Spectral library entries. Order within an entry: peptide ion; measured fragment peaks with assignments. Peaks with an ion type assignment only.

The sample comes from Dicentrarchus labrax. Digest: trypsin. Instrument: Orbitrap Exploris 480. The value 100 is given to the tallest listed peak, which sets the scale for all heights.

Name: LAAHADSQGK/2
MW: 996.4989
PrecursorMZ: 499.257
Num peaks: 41
129.103 30 y1-H2O
130.087 10 y1-NH3
147.113 19 y1
157.134 33 a2
181.110 13 internal AH-CO
185.129 52 b2
186.126 8 y2-H2O
204.135 33 y2
209.104 32 internal AH
216.099 4 internal SQ
256.166 4 b3
273.123 3 internal SQG
280.140 10 internal AAH
315.168 4 y3-NH3
324.129 5 internal HAD
351.179 4 internal AAHA
363.167 6 y7-NH3++
365.231 20 a4
371.679 100 y7++
393.227 16 b4
395.170 5 internal AHAD
398.685 5 y8-NH3++
407.197 66 y8++
419.226 24 y4
433.712 4 y9-H2O++
436.270 5 a5
442.716 58 y9++
464.266 12 b5
490.255 4 precursor-H2O++
490.746 4 precursor-NH3++
534.253 28 y5
579.293 14 b6
588.268 7 y6-NH3
605.291 71 y6
666.324 4 b7
742.351 36 y7
776.370 4 b8-H2O
794.384 6 b8
813.388 37 y8
851.400 7 b9
884.421 16 y9
Reliability: 99%

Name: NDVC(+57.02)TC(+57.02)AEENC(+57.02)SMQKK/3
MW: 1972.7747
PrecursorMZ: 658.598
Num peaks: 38
129.102 20 y1-H2O
130.086 9 y1-NH3
133.043 29 immonium C(cam)
147.113 15 y1
202.082 36 a2
213.050 6 b2-NH3
230.077 100 b2
234.091 13 internal C(+57.02)T-CO
260.104 10 internal VC(+57.02)
262.085 19 internal C(+57.02)T
275.207 13 y2
311.135 5 b3-H2O
312.118 10 b3-NH3
329.145 34 b3
333.121 6 internal TC(+57.02)A
386.238 5 y3-NH3
403.267 7 y3
422.114 9 internal C(+57.02)TC(+57.02)
534.308 5 y4
612.769 11 y10++
621.336 12 y5
692.788 25 y11++
743.309 35 y12++
781.368 15 y6
814.323 11 y13-H2O++
814.810 15 y13-NH3++
823.325 53 y13++
872.860 15 y14++
873.367 17 y14++ 13C
895.412 21 y7
1006.444 5 y8-H2O
1024.451 25 y8
1136.477 5 y9-NH3
1153.500 28 y9
1207.519 5 y10-NH3
1224.531 27 y10
1384.565 17 y11
1485.610 8 y12
Reliability: 99%

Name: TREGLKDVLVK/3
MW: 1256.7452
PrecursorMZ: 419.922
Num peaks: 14
129.102 100 y1-H2O
130.086 43 y1-NH3
147.113 51 y1
246.181 13 y2
328.188 10 internal DVL
400.717 19 b7++
444.220 13 b4
450.254 19 b8++
506.791 7 b9++
529.309 17 a5
557.305 27 b5
573.366 17 y5
685.400 7 b6
800.427 11 b7
Reliability: 99%

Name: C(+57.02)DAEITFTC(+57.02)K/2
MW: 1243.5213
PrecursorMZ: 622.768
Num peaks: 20
120.081 40 immonium F
129.102 100 y1-H2O
130.086 25 y1-NH3
133.043 72 a1
147.113 49 y1
248.070 17 a2
276.065 100 b2
289.133 11 y2-H2O
307.144 51 y2
316.115 11 internal DAE
347.102 69 b3
408.192 47 y3
448.150 10 a4
476.144 26 b4
555.258 38 y4
656.309 85 y5
769.393 62 y6
898.434 41 y7
969.474 60 y8
1084.503 20 y9
Reliability: 99%

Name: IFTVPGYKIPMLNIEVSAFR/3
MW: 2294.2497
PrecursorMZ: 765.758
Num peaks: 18
120.080 41 immonium F
136.076 32 immonium Y
175.119 11 y1
233.165 30 a2
261.159 29 b2
318.144 15 internal PGY
344.197 47 b3-H2O
362.207 28 b3
443.264 11 b4-H2O
446.239 32 internal PGYK
559.324 29 internal PGYKI
579.322 23 y5
708.372 23 y6
821.449 8 y7
917.998 22 y16++
935.495 13 y8
1276.673 100 y11
1389.754 14 y12
Reliability: 99%